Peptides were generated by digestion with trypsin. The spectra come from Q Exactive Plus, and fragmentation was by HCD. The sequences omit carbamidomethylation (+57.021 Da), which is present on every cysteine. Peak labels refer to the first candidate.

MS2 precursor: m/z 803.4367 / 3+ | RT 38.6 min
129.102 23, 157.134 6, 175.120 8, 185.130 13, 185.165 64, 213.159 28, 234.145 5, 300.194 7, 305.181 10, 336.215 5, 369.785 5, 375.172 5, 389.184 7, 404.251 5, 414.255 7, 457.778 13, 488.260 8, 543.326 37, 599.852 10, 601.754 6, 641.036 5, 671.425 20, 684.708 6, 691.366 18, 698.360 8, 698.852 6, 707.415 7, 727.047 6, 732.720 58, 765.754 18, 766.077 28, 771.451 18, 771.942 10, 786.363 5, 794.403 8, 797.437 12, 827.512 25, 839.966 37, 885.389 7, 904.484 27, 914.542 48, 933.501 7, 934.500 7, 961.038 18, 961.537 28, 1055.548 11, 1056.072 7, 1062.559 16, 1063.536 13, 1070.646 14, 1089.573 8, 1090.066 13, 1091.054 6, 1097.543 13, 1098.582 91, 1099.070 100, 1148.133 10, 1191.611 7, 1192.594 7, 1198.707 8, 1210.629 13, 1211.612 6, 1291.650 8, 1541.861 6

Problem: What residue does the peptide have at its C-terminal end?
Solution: Arginine [R].

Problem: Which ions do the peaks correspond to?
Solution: 175.120: y1 +R; 543.326: y5; 671.425: y6 +K; 336.215: y6++; 827.512: y8 +GV; 414.255: y8++; 914.542: y9 +S; 457.778: y9++; 1070.646: y11 +GV; 1198.707: y12 +Q; 599.852: y12++; 1541.861: y15 +ETI; 771.451: y15++; 839.966: y16++ +H; 904.484: y17++ +E; 961.038: y18++ +L; 1098.582: y21++ +SGM; 732.720: y21+++; 1148.133: y22++ +V; 213.159: b2 +IV; 300.194: b3 +S; 488.260: b5 +GM; 1097.543: b10; 1210.629: b11 +I; 698.360: b13++ +QG; 933.501: b18++; 1089.573: y21-H2O++; 1090.066: y21-NH3++; 1192.594: b11-H2O; 185.165: a2; 797.437: p-H2O+++; 375.172: int VSGM; 961.537: y18++ M+1

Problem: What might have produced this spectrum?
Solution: IVSGMLEHETIQGVSGVKPTGLR (very strong)